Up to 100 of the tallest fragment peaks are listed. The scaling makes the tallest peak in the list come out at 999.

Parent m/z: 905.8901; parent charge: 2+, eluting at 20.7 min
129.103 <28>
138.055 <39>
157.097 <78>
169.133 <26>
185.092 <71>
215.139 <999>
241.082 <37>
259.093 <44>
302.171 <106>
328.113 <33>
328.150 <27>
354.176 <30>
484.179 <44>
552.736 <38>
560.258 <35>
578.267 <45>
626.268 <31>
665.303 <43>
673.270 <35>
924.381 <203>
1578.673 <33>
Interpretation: SPQQHSSGDPTEEESPV
Match probability: 90%
Modifications: none
Calculated monoisotopic mass: 1809.7653 Da
Mass error: +0.2 ppm
Intensity explained: 90%
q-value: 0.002
Protein: Monocarboxylate transporter 1 (Slc16a1, P53986)
Residues: 477-493
Organism: Mus musculus
Observed mass: 1809.766 Da
Peptide ends: one end was not made by the enzyme
Annotation: {"a2": 157.097, "b2": 185.092, "y2": 215.139, "internal EE-H2O": 241.082, "internal EE": 259.093, "y3": 302.171, "internal PTE": 328.150, "internal PQQ": 354.176, "b11-H2O++": 552.736, "y5": 560.258, "b5": 578.267, "b12++": 626.268, "b6": 665.303, "internal PTEEES": 673.270, "b9": 924.381}

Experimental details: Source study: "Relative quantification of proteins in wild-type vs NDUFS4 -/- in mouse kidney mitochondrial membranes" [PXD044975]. organism=Mus musculus. Conditions of this sample: material: kidney mitochondrial membranes; genotype: Ndufs4 knockout (-/-); health: Leigh syndrome model; time: age 4-5 weeks. Digestion protease: trypsin. Acquisition: HCD on Q Exactive HF.